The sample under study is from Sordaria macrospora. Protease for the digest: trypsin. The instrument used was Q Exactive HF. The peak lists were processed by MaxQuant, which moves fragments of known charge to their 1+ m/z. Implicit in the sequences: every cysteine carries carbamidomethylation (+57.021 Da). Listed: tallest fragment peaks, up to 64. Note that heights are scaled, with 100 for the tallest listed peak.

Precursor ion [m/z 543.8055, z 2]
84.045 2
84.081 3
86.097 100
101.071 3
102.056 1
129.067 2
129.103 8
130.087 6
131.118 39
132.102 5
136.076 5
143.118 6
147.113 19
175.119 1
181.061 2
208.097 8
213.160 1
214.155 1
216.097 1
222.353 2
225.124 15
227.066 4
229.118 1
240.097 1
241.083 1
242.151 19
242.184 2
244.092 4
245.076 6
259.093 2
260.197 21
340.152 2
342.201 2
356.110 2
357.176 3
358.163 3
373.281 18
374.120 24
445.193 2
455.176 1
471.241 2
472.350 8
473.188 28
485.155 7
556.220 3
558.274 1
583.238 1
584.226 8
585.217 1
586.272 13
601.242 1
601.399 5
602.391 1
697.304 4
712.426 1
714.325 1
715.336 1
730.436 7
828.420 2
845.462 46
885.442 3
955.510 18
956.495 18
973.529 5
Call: LQDEEVILK (confidence 0.99)
Chemical formula: C48H83N11O17
Explained intensity: 77%
Cleavages seen: 8 of 8
Order not shown by the fragments: none
Marked peaks: y1 = 147.113 | y2 = 260.197 | y3 = 373.281 | y4 = 472.350 | y5 = 601.399 | y6 = 730.436 | y7 = 845.462 | y8 = 973.529 | b2 = 242.151 | b3 = 357.176 | b6 = 714.325 | y1-H2O = 129.103 | y1-NH3 = 130.087 | y6-H2O = 712.426 | y8-H2O = 955.510 | y8-NH3 = 956.495 | b2-NH3 = 225.124 | b3-NH3 = 340.152 | b6-NH3 = 697.304 | a2 = 214.155 | internal VI = 213.160 | internal QD-CO = 216.097 | internal DE-H2O = 227.066 | internal EV = 229.118 | internal EE-H2O = 241.083 | internal QD = 244.092 | internal DE = 245.076 | internal EE = 259.093 | internal EVI = 342.201 | internal DEE-H2O = 356.110 | internal EEV = 358.163 | internal DEE = 374.120 | internal DEEV = 473.188 | imm(E-H2O) = 84.045 | imm(K-NH3) = 84.081 | imm(L/I) = 86.097 | imm(Q) = 101.071 | imm(E) = 102.056